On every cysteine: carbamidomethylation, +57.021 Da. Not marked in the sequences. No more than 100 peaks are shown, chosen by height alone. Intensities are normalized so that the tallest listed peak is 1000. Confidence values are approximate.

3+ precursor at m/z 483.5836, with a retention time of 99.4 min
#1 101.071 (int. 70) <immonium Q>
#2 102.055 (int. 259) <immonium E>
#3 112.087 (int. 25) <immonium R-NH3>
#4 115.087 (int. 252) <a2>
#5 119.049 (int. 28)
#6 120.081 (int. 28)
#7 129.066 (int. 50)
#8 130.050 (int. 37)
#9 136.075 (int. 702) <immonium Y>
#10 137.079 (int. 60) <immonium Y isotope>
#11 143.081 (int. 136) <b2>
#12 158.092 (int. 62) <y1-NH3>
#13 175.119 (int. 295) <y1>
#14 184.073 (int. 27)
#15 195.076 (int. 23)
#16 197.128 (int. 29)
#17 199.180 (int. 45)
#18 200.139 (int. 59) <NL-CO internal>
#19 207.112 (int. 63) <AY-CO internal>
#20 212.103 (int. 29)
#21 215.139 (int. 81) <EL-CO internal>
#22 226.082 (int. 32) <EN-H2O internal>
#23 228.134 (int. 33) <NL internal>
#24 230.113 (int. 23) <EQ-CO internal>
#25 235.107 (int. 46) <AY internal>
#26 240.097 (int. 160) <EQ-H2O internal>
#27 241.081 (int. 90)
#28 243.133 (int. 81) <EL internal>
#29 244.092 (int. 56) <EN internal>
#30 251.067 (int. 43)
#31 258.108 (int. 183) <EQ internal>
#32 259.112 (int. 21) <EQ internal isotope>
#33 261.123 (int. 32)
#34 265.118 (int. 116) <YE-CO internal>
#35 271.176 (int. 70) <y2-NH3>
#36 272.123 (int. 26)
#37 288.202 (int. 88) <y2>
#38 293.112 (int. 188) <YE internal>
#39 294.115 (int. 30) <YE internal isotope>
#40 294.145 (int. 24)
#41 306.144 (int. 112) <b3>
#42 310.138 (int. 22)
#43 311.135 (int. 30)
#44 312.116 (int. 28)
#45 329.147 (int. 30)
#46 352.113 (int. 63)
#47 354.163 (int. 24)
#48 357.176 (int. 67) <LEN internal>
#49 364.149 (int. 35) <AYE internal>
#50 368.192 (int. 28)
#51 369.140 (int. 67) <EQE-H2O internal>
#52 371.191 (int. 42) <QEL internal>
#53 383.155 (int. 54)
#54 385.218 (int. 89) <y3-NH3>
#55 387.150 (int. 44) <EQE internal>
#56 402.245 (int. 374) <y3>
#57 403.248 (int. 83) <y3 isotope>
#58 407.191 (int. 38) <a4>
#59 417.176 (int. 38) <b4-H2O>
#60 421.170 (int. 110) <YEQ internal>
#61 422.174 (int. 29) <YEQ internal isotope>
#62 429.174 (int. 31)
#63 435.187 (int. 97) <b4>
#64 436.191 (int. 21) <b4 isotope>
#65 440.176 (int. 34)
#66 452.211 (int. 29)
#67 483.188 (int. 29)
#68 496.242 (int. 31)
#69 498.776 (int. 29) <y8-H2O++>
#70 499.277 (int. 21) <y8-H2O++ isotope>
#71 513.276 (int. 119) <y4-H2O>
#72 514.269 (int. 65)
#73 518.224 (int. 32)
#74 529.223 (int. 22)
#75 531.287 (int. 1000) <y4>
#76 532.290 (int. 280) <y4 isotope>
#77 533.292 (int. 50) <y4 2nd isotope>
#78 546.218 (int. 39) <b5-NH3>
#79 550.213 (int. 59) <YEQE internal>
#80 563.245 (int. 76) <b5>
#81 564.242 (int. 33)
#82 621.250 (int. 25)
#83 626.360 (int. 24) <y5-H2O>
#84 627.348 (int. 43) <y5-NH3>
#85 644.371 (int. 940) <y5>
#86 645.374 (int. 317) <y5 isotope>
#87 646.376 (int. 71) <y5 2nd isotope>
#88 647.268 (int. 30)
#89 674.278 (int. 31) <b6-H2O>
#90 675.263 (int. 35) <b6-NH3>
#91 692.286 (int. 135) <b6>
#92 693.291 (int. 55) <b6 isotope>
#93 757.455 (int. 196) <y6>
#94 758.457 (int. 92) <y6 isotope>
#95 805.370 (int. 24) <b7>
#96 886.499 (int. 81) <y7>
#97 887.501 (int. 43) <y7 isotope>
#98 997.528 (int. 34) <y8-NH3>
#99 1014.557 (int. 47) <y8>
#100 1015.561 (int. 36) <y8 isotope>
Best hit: AAYEQELLENLR
Match confidence: almost certain, 99%
Could also be: none close
Mods: none | Chemical formula: C63H101N17O22 | Theoretical neutral mass: 1447.7307 Da | Error: -1.2 ppm | Cleavages seen: 10 of 11 | Source protein: Uncharacterized protein (D9Q98_010223, A0A9D4TJV9) | Residues: 79-90 | Observed mass: 1447.729 Da | Order not shown by the fragments: none

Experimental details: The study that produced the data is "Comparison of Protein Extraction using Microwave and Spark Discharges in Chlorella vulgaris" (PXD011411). The biological source of the sample is Chlorella vulgaris. The sample: material: whole cells; treatment: spark discharge; extract: pellet; time: directly processed. Digestion protease: trypsin. The instrument in this experiment was Q Exactive; ions were fragmented by HCD.